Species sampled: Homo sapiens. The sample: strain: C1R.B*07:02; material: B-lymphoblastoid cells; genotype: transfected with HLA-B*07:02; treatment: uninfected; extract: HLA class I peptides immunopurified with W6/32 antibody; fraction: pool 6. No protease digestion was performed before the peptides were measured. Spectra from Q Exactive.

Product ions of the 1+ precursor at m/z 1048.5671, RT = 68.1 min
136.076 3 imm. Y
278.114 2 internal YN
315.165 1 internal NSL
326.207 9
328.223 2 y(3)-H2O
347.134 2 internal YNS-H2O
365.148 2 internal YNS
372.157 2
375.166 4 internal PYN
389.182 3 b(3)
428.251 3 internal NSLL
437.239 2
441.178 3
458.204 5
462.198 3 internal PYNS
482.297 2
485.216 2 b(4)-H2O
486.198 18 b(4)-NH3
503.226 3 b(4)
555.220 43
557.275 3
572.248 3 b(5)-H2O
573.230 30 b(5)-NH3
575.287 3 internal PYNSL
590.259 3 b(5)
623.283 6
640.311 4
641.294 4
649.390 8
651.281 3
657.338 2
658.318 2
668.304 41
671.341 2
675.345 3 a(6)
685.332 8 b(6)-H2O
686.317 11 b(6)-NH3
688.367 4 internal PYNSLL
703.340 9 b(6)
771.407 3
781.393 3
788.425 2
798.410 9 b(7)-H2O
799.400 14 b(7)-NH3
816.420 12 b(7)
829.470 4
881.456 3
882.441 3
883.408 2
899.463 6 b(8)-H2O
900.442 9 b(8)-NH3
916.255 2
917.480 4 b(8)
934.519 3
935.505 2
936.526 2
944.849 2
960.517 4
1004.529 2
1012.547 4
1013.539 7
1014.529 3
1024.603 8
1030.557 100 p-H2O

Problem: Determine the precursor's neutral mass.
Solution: In daltons, 1047.560, from (m/z − 1.00728) × 1.

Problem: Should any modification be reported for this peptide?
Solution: No modifications to list.

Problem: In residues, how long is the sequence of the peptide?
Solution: 9 residues long.

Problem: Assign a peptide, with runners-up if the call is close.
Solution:
* QPYNSLLTL - firm, 99%

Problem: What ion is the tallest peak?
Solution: The peak at m/z 1030.557 is p-H2O: the whole peptide after loss of water.

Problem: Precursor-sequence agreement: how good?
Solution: The error is -0.2 ppm, given a calculated m/z of 1048.5673.

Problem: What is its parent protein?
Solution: Tubulin gamma-2 chain (TUBG2, Q9NRH3), residues 184 to 192; it is shared, with other genes numbering 1.

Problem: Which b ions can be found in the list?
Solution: b3, b4, b5, b6, b7 and b8.